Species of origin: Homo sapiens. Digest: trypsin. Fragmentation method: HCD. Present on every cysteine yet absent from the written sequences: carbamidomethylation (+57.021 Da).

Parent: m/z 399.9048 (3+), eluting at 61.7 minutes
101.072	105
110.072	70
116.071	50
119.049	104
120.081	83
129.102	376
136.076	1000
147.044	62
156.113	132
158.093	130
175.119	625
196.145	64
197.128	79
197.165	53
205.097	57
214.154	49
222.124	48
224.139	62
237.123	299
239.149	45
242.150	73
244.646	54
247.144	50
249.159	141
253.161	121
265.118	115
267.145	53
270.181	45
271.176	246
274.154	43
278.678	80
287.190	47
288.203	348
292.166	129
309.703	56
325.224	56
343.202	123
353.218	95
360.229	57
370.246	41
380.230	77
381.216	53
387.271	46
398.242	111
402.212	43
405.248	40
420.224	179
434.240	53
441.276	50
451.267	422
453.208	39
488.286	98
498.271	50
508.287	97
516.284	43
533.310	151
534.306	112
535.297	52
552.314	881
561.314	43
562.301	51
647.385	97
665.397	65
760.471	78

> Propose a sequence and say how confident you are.
YKQLLTYIR
Confidence: 0.98
Not ruled out: -

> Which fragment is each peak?
175.12 is y1; 288.20 is y2; 451.27 is y3; 552.31 is y4; 665.40 is y5; 292.17 is b2; 420.22 is b3; 533.31 is b4; 158.09 is y1-NH3; 271.18 is y2-NH3; 434.24 is y3-NH3; 534.31 is y4-H2O; 647.39 is y5-H2O; 760.47 is y6-H2O; 274.15 is b2-H2O; 402.21 is b3-H2O; 516.28 is b4-NH3; 214.15 is int QL-CO; 237.12 is int TY-CO; 242.15 is int QL; 265.12 is int TY; 370.25 is int KQL; 101.07 is immonium Q; 136.08 is immonium Y

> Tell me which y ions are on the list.
y1, y2, y3, y4 and y5.

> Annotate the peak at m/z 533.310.
m/z 533.310 is b4: the first 4 residues (YKQL), charge 1+.

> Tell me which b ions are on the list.
b2, b3 and b4.

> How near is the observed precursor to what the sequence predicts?
Calculation gives m/z 399.9045, hence an error of +0.7 ppm.